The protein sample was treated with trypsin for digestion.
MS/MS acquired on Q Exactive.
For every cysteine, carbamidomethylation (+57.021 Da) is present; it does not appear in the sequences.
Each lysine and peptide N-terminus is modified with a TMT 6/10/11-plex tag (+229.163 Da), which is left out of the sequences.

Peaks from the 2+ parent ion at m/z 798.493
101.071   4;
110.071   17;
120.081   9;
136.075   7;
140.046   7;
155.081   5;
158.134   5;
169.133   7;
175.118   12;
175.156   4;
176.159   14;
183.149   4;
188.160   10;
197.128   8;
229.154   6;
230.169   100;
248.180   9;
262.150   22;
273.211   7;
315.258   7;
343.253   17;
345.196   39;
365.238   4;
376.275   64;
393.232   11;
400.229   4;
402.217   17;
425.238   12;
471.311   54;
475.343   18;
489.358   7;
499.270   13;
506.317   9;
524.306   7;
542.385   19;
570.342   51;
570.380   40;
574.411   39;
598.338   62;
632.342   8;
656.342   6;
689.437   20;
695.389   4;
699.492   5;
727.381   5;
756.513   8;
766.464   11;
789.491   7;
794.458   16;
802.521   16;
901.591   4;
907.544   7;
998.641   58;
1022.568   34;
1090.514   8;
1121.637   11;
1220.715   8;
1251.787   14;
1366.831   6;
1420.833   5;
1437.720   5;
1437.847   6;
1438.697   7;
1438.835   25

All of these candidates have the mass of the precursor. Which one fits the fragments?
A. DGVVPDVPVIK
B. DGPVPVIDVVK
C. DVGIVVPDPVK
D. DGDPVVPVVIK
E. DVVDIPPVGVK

Chosen: B (DGPVPVIDVVK). b and y ions with a match: 6 for A, 18 for B, 6 for C, 6 for D and 6 for E.

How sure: almost certain
Labelled peaks: y1+ +K 376.275 | y2+ +V 475.343 | y3+ +V 574.411 | y4+ +D 689.437 | y5+ +I 802.521 | y6+ +V 901.591 | y7+ +P 998.641 | y10+ +GPV 1251.787 | b1+ +D 345.196 | b2+ +G 402.217 | b3+ +P 499.270 | b4+ +V 598.338 | b5+ +P 695.389 | b6+ +V 794.458 | b7+ +I 907.544 | b8+ +D 1022.568 | b9+ +V 1121.637 | b10+ +V 1220.715 | a4+ 570.342 | a6+ 766.464 | prec-H2O++ 789.491 | int GP 155.081 | int PV-CO 169.133 | int PV 197.128 | int PVID 425.238 | int PVIDV 524.306 | intact tag 230.169